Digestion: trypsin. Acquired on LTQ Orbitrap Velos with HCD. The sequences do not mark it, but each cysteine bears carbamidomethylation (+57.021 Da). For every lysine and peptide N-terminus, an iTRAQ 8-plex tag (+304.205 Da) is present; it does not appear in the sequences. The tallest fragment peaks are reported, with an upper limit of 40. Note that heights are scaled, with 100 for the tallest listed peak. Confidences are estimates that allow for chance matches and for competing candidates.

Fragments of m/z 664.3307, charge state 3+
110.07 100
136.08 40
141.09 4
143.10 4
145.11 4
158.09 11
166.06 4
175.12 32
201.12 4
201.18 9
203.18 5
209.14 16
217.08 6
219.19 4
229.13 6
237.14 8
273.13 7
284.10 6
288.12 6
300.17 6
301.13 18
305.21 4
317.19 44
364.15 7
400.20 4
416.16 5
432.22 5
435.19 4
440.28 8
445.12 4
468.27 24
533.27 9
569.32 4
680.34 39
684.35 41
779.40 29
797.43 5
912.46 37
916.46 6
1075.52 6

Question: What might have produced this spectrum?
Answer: YTDIDYHVFTDAAR (confidence 99%)

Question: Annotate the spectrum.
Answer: y1 at 175.12, y3 at 317.19, y4 at 432.22, y5 at 533.27, y6 at 680.34, y7 at 779.40, y8 at 916.46, b1 at 468.27, b2 at 569.32, b3 at 684.35, b4 at 797.43, b5 at 912.46, b6 at 1075.52, y1-NH3 at 158.09, y2-NH3 at 229.13, y3-NH3 at 300.17, a1 at 440.28, int. HV-CO at 209.14, int. TD at 217.08, int. HV at 237.14, int. YH-CO at 273.13, int. TDA at 288.12, int. YH at 301.13, int. FTD at 364.15, int. YHV at 400.20, int. DYH at 416.16, int. FTDA at 435.19, imm. H at 110.07, imm. Y at 136.08, cleaved tag at 305.21

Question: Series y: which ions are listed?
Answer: y1, y3, y4, y5, y6, y7 and y8.

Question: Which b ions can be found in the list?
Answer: b1, b2, b3, b4, b5 and b6.

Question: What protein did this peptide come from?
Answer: GPI alpha-1,4-mannosyltransferase I, catalytic subunit (Pigm, Q9EQY6, Rattus norvegicus), residues 47 to 60.

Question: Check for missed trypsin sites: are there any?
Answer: Zero missed sites.